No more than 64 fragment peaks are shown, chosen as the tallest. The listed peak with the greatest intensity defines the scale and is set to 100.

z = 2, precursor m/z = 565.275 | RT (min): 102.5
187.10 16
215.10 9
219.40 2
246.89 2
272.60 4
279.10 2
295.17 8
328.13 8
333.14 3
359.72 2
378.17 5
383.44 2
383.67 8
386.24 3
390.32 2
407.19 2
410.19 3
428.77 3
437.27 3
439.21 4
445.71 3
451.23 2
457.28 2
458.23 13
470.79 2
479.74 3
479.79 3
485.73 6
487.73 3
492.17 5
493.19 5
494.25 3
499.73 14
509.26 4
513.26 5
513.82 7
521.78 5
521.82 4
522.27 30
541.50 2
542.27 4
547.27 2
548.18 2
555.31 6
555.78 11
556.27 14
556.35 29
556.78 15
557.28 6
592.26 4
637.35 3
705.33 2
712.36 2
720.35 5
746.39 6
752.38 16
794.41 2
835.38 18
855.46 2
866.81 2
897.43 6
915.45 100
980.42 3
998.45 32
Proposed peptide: DVYDKVDYL
P(correct): 0.99
Mods: none
Calculated mass: 1128.5339 Da
Bond coverage: 7 of 8
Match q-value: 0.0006
Protein's organism: Homo sapiens
Precursor neutral mass: 1128.535 Da
Fragment matches: 915.45 (y7), 998.45 (b8), 835.38 (b7), 752.38 (y6), 556.78 (parent-H2O++ isotope), 556.27 (parent-H2O++), 499.73 (b8++), 458.23 (y7++), 215.10 (b2), 295.17 (y2), 897.43 (y7-H2O), 720.35 (b6), 378.17 (b3), 493.19 (b4), 509.26 (y4), 637.35 (y5), 410.19 (y3), 279.10 (int YD), 407.19 (int YDK)

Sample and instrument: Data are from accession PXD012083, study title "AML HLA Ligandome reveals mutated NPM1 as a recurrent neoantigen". Organism: Homo sapiens. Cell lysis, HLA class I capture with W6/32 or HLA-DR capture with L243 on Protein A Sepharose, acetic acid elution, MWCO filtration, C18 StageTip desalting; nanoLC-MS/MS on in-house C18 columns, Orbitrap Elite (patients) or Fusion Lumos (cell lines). Sample details: material: peripheral blood mononuclear cells; clinical group: acute myeloid leukemia; extract: HLA-bound peptides (immunoprecipitation). No protease was added before measurement. Fragmented by CID.